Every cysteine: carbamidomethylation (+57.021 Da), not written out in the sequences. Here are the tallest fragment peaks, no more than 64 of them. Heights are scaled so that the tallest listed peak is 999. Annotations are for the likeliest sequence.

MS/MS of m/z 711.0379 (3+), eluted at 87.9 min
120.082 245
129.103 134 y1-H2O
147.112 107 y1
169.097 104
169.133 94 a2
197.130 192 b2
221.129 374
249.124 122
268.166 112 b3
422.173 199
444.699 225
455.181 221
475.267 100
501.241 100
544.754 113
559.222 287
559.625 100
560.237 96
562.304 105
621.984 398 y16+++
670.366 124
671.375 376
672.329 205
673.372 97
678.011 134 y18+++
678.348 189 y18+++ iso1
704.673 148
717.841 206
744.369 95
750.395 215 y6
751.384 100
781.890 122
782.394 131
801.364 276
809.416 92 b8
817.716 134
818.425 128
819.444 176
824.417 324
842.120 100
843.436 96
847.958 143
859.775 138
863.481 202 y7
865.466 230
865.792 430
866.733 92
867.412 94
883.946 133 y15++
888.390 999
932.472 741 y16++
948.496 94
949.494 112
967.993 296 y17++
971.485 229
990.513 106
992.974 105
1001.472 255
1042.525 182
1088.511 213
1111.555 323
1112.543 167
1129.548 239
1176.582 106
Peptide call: VPAPSIEDICSVLSTVCRK
Probability: 90%
Mods: only the fixed ones; Matched intensity: 24%; Bond coverage: 8 of 18; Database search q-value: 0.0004; Organism: Mus musculus; Precursor neutral mass: 2130.092 Da; Order not shown by the fragments: S5-D8, I9-V12, S14-R18

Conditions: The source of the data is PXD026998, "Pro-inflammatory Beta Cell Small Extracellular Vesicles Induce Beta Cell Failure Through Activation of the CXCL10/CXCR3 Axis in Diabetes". The origin of the sample is Mus musculus. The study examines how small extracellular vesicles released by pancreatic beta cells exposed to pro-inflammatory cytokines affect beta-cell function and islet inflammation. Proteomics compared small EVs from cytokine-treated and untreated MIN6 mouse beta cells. Conditions of this sample: strain: MIN6; material: small extracellular vesicles from beta cells; treatment: pro-inflammatory cytokines. Peptides were produced with trypsin as the protease. Fragmentation by HCD; spectra measured on Orbitrap Fusion Lumos.